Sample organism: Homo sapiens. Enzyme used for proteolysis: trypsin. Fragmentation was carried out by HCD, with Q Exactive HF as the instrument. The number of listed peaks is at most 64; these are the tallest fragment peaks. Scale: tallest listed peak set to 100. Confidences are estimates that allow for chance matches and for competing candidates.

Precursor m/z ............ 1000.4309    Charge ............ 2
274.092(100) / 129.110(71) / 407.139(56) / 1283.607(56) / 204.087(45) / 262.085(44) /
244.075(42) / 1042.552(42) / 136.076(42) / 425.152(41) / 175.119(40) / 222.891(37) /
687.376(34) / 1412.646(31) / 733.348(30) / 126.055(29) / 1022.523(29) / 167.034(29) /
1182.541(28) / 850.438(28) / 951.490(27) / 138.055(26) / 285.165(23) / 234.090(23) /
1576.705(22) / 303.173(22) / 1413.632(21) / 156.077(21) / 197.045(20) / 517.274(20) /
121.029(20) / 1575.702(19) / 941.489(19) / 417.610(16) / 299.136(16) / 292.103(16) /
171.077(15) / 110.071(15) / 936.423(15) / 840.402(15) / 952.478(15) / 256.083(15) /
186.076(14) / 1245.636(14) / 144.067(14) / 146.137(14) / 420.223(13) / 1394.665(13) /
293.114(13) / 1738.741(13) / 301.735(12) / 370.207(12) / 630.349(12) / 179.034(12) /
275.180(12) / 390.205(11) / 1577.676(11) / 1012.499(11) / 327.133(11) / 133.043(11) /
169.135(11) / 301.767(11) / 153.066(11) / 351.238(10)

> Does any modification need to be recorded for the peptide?
Yes - carbamidomethylation on C1 and carbamidomethylation on C7.

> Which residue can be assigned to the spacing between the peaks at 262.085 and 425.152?
Here the gap is 163.067, a match for tyrosine (Y) with its residue mass of 163.063.

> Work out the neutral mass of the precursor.
Subtract 1.00728 from the m/z and multiply the result by 2: 1998.847 Da.

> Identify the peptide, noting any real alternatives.
C(cam)TYYETC(cam)ATYGLNVER
Confidence: almost certain, 99%
Other possibilities: -

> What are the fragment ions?
| m/z | ion |
|---|---|
| 133.043 | a1 |
| 136.076 | imm(Y) |
| 175.119 | y1 |
| 234.090 | a2 |
| 244.075 | b2-H2O |
| 262.085 | b2 |
| 407.139 | b3-H2O |
| 425.152 | b3 |
| 517.274 | y4 |
| 630.349 | y5 |
| 687.376 | y6 |
| 850.438 | y7 |
| 951.490 | y8 |
| 1022.523 | y9 |
| 1182.541 | y10 |
| 1283.607 | y11 |
| 1412.646 | y12 |
| 1575.702 | y13 |
| 1576.705 | y13 isotope |
| 1738.741 | y14 |

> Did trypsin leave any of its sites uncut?
Count: 0.

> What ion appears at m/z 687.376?
m/z 687.376: y6, the last 6 residues (GLNVER), charge 1+.

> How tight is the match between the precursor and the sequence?
Error +1.0 ppm vs. calculated m/z 1000.4299.

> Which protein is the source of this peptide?
Arf-GAP with GTPase, ANK repeat and PH domain-containing protein 1 (AGAP1, Q9UPQ3), residues 205 to 220; the same sequence is also encoded elsewhere (other genes: 1).